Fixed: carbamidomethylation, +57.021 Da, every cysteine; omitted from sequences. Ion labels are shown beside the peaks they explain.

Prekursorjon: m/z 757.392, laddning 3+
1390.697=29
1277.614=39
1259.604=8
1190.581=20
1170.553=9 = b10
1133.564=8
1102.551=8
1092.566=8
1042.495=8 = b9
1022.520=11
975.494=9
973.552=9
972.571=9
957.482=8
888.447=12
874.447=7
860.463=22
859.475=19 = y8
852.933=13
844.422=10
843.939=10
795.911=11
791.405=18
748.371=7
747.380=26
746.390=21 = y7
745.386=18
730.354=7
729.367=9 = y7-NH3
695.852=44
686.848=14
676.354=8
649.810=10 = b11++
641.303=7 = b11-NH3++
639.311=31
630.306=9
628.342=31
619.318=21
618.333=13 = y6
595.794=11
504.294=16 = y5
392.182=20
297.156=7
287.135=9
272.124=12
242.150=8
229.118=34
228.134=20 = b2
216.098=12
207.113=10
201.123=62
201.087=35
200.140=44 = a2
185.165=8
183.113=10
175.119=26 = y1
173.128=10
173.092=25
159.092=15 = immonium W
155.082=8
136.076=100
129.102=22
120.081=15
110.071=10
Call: NLGNWKEEAQQLLQNGKSGR, fairly confident
PTMs: none; Formula: C96H156N32O32; Monoisotopic mass: 2269.1563 Da; Explained intensity: 19%; Source protein: Laminin subunit gamma-2 (LAMC2, Q13753); Position in protein: 898-917; Measured neutral mass: 2269.154 Da; Order not fixed by the main ion series: N1-L2, G3-A9, G16-G19

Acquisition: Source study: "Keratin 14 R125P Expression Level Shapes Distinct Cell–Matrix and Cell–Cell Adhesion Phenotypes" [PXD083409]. Organism: Homo sapiens. Recorded for this sample: material: integrin adhesion complexes from keratinocytes; time: 72 h culture; extract: DTBP-crosslinked integrin adhesion complex isolation, in-gel trypsin digestion. The proteins underwent trypsin digestion. For these measurements the instrument was Q Exactive HF.